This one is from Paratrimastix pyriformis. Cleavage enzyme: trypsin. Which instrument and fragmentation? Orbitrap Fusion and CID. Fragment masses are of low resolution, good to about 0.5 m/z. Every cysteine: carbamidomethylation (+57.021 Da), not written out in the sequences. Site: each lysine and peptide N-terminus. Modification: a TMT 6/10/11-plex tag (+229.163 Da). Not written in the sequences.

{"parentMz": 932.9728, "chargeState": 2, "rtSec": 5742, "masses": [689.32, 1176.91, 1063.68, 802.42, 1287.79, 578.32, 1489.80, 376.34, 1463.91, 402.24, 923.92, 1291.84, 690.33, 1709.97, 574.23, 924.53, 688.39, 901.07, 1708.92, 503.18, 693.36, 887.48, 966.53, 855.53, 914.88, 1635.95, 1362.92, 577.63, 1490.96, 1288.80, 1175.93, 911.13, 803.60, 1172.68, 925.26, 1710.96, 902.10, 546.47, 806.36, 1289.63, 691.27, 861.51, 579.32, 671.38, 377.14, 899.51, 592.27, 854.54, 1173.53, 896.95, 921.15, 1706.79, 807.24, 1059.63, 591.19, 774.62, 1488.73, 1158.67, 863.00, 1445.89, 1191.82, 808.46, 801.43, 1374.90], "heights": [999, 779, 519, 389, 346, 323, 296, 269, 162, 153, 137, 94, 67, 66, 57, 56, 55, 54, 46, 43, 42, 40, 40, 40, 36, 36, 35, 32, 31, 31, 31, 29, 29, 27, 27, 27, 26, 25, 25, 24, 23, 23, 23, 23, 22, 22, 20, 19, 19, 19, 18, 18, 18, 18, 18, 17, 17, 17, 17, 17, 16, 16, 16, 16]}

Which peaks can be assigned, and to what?
376.34  y1
402.24  b2
503.18  b3
546.47  a4
574.23  b4
578.32  y3
579.32  y3 isotope
671.38  b5-H2O
689.32  b5
690.33  b5 isotope
693.36  y4
802.42  b6
803.60  b6 isotope
806.36  y5
899.51  b7
923.92  p-H2O++
966.53  y6
1059.63  b8
1063.68  y7
1158.67  y8-H2O
1172.68  b9
1173.53  b9 isotope
1176.91  y8
1287.79  b10
1288.80  b10 isotope
1291.84  y9
1362.92  y10
1463.91  y11
1489.80  b12
1490.96  b12 isotope

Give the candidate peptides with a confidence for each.
GDTADLPCLDSDK [0.99]

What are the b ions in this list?
b2, b3, b4, b5, b6, b7, b8, b9, b10 and b12.